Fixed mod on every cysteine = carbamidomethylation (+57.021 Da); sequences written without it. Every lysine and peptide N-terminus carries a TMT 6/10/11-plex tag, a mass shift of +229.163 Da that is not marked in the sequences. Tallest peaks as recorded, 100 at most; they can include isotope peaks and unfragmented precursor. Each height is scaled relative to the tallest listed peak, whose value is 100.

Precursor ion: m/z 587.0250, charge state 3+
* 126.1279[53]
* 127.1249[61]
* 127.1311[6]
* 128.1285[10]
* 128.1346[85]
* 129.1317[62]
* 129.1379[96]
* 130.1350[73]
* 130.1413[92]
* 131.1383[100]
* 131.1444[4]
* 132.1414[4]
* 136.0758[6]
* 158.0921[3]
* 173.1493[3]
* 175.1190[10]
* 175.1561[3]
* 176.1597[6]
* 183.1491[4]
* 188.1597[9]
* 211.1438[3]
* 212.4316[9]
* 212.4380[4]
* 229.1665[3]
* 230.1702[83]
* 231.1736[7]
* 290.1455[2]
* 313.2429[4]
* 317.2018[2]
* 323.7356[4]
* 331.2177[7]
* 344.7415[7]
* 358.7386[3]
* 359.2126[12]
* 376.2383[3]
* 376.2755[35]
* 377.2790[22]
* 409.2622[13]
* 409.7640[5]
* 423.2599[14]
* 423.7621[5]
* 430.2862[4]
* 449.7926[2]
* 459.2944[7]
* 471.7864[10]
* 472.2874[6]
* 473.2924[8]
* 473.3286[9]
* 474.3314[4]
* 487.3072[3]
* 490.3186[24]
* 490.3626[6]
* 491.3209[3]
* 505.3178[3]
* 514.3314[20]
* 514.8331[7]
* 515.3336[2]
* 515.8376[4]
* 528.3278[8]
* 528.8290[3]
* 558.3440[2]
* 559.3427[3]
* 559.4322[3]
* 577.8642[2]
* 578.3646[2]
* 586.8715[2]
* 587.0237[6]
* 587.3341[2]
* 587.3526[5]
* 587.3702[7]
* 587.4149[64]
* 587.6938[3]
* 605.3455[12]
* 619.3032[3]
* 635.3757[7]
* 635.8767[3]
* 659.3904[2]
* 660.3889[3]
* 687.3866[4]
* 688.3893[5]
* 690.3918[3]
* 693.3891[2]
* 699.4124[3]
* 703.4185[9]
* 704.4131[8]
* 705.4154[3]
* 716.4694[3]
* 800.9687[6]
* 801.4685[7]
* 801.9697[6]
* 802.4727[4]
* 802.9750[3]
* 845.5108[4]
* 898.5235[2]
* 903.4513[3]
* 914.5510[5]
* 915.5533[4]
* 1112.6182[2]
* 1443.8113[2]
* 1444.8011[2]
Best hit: EKEPIVDNK (0.99)
Chemical formula: C70[13C]12H138N15[15N]3O23
Monoisotopic mass: 1758.0496 Da
Explained intensity: 73%
Backbone bonds with an ion: 8 of 8
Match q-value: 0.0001
Protein match: Spectrin alpha chain, erythrocytic 1 (Spta1, P08032)
Location: 915-923
Order not shown by the fragments: none
Assigned peaks: reporter ion 126.1279; reporter ion 127.1249; reporter ion 127.1311; reporter ion 128.1285; reporter ion 128.1346; reporter ion 129.1317; reporter ion 129.1379; reporter ion 130.1350; reporter ion 130.1413; reporter ion 131.1383; reporter ion 131.1444; reporter ion isotope 132.1414; cleaved tag 230.1702; cleaved tag isotope 231.1736; a1 331.2177; b2++ 358.7386; b1 359.2126; y1 376.2755; b3++ 423.2599; b3++ isotope 423.7621; b4++ 471.7864; b4++ isotope 472.2874; y2-NH3 473.2924; y2 490.3186; y2 isotope 491.3209; b5++ 528.3278; b5++ isotope 528.8290; b6++ 577.8642; b6++ isotope 578.3646; precursor+++ 587.0237; y3-H2O 587.3341; precursor+++ isotope 587.3526; y3 605.3455; b7++ 635.3757; b7++ isotope 635.8767; y4-NH3 687.3866; y4 704.4131; y4 isotope 705.4154; b2 716.4694; b3 845.5108; y6 914.5510; y6 isotope 915.5533

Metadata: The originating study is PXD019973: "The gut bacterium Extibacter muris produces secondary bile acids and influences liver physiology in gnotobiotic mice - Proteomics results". Organism: Mus musculus. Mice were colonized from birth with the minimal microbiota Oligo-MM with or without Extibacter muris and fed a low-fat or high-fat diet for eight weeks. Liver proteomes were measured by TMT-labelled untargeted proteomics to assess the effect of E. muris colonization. Recorded for this sample: material: liver. Protease used: trypsin. MS/MS acquired on Q Exactive HF.